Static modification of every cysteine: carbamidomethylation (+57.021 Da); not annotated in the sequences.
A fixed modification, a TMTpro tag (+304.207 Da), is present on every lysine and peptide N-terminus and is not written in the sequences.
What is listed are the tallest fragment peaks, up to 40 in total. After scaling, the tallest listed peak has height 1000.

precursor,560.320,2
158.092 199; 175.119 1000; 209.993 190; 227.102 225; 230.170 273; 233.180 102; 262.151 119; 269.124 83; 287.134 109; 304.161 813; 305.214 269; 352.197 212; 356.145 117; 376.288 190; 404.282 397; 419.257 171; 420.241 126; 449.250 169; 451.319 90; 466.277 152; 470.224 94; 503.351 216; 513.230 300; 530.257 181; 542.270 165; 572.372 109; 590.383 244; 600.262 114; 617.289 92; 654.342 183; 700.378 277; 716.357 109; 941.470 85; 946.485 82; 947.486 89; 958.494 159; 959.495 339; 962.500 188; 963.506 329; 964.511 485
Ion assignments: {"y1": 175.119, "y2": 304.161, "y4": 530.257, "y5": 617.289, "y6": 716.357, "b1": 404.282, "b2": 503.351, "b3": 590.383, "y1-NH3": 158.092, "y2-NH3": 287.134, "y4-NH3": 513.230, "y5-NH3": 600.262, "b3-H2O": 572.372, "a1": 376.288, "int PE": 227.102, "int PEE": 356.145, "cleaved tag": 305.214}
Sequences that fit:
#1 VVSPEER [very strong]
Modified residues: only the fixed ones
Explained intensity: 53%
Bond coverage: 5 of 6
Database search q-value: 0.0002
Precursor neutral mass: 1118.625 Da

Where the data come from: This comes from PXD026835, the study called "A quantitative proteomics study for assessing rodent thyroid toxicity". The sample is from Rattus norvegicus. Male Wistar rats were fed the direct thyroid toxicant propylthiouracil or the indirect toxicant phenytoin at two doses for 2 or 4 weeks, or 4 weeks plus 2 weeks recovery, with vehicle-diet controls, to study thyroid toxicity by multi-omics. Liver and thyroid proteomes were measured in TMTpro 16-plex mixes, each combining treatment groups, controls and a pooled reference. The runs here are the two fractions of one liver TMT mix. enzyme=trypsin. Fragmentation: HCD; instrument: Q Exactive HF.